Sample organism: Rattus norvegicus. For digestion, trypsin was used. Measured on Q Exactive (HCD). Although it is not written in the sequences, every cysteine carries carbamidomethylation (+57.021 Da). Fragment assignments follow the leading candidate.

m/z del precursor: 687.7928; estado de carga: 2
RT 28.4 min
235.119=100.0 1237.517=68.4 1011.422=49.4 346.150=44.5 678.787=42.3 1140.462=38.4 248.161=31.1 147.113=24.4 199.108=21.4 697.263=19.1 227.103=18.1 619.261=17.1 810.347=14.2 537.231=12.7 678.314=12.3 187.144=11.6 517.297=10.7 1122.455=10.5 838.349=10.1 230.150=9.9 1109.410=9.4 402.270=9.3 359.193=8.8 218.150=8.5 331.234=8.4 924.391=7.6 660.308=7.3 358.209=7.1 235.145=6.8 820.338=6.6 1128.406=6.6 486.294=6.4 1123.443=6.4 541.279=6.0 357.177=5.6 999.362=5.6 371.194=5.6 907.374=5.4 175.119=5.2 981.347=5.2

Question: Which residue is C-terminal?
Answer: K (lysine).

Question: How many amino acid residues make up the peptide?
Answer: A total of 11 residues.

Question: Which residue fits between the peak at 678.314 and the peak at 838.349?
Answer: Difference 160.035, in line with cysteine (C) with carbamidomethylation (residue mass 160.031).

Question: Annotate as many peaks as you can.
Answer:
147.113 y(1)+
199.108 int PE-CO
227.103 int PE
230.150 y(2)-H2O+
235.119 b(2)+
248.161 y(2)+
346.150 b(3)-H2O+
359.193 y(3)-H2O+
537.231 y(4)+
619.261 y(10)++
660.308 b(6)-H2O+
678.314 b(6)+
678.787 precursor-H2O++
697.263 y(5)+
810.347 y(6)+
820.338 b(7)-H2O+
838.349 b(7)+
924.391 y(7)+
981.347 b(8)-NH3+
1011.422 y(8)+
1109.410 b(9)-H2O+
1122.455 y(9)-H2O+
1123.443 y(9)-NH3+
1140.462 y(9)+
1237.517 y(10)+

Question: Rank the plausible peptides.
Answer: HPESNLCCQ[Deamidated]TK [very strong]

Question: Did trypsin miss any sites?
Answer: The peptide contains none.

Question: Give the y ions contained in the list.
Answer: y1, y2, y4, y5, y6, y7, y8, y9 and y10.

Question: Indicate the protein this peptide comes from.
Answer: Alcohol dehydrogenase 1 (Adh1, P06757), residues 106 to 116 (other genes whose proteins hold it: 3).

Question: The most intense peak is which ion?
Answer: mz=235.119; ion=b(2)+; description=the first 2 residues (HP), charge 1+